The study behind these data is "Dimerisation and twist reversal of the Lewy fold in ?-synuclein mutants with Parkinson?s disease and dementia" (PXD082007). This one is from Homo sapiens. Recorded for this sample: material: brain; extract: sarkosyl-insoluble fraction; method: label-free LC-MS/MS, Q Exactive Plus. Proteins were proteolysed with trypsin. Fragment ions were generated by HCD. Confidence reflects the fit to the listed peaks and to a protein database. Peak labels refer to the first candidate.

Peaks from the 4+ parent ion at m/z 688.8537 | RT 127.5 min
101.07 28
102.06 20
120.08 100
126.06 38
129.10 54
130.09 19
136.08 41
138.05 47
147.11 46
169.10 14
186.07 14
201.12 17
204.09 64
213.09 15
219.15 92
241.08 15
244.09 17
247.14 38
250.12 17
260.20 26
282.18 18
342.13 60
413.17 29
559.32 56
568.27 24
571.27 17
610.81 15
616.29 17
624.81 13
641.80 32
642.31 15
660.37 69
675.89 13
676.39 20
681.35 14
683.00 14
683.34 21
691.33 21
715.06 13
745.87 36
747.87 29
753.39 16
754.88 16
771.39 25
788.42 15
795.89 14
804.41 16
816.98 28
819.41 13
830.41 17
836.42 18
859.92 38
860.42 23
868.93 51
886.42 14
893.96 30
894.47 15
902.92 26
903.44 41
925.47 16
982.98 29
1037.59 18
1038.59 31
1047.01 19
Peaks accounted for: 147.11: y1; 260.20: y2; 559.32: y5; 660.37: y6; 788.42: y7; 903.44: y8; 247.14: b2; 691.33: b12++; 747.87: b13++; 804.41: b14++; 868.93: b15++; 925.47: b16++; 982.98: b17++; 1047.01: b18++; 129.10: y1-H2O; 130.09: y1-NH3; 771.39: y7-NH3; 886.42: y8-NH3; 642.31: b6-H2O; 795.89: b14-NH3++; 859.92: b15-H2O++; 860.42: b15-NH3++; 219.15: a2; 244.09: internal-NE; 101.07: imm Q; 102.06: imm E; 120.08: imm F
Top candidate: VFANEVNAHRDQIIELDQTGNQLK - probable, 90%
Precursor mass error: -3.0 ppm
Bonds covered: 11 of 23
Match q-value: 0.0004
Protein: Microtubule-actin cross-linking factor 1, isoforms 6/7 (MACF1, O94854)
Residues: 2614-2637
Organism: Homo sapiens
Stretches of unproven order: V1-F2, A3-Q12, G20-Q22